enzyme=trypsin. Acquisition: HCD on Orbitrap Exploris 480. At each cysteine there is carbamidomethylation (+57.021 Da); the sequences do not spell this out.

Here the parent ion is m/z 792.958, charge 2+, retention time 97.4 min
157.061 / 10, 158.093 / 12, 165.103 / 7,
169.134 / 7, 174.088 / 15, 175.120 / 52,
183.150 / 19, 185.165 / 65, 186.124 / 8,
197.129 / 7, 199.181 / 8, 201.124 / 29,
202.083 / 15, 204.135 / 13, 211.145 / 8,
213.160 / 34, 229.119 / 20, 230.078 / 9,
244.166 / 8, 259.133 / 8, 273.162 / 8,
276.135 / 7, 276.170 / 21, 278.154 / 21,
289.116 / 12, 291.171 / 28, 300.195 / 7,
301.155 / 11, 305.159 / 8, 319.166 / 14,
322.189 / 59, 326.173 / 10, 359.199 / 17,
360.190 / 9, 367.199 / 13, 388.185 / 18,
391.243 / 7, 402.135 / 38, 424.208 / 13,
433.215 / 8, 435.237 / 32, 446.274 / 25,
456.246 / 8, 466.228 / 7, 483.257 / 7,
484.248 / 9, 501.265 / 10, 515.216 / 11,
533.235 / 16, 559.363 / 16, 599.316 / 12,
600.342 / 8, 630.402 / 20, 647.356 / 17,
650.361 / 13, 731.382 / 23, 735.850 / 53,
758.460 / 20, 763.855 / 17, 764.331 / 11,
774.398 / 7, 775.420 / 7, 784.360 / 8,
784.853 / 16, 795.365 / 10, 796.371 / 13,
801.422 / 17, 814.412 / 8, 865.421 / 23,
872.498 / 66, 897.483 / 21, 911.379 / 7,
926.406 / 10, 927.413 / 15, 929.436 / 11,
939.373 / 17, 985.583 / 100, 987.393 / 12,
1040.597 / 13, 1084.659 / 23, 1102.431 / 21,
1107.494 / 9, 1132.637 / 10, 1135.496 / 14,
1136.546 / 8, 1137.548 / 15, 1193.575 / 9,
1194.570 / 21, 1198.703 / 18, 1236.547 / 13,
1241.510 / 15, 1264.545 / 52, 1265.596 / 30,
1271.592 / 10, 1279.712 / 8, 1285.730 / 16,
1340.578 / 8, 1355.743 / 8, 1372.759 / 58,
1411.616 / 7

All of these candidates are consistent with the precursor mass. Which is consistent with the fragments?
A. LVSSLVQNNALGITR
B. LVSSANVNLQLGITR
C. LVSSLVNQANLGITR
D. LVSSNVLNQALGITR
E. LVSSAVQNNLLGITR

Select D (LVSSNVLNQALGITR). The matched b and y ions number 10 for A, 9 for B, 10 for C, 16 for D and 9 for E.

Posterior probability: 0.99
Peak identities: 175.120 -> y1; 276.170 -> y2; 446.274 -> y4; 559.363 -> y5; 630.402 -> y6; 758.460 -> y7; 872.498 -> y8; 985.583 -> y9; 1084.659 -> y10; 1198.703 -> y11; 1285.730 -> y12; 1372.759 -> y13; 213.160 -> b2; 300.195 -> b3; 501.265 -> b5; 600.342 -> b6; 158.093 -> y1-NH3; 1355.743 -> y13-NH3; 483.257 -> b5-H2O; 484.248 -> b5-NH3; 185.165 -> a2; 289.116 -> int. SSN; 301.155 -> int. SNV; 388.185 -> int. VSSN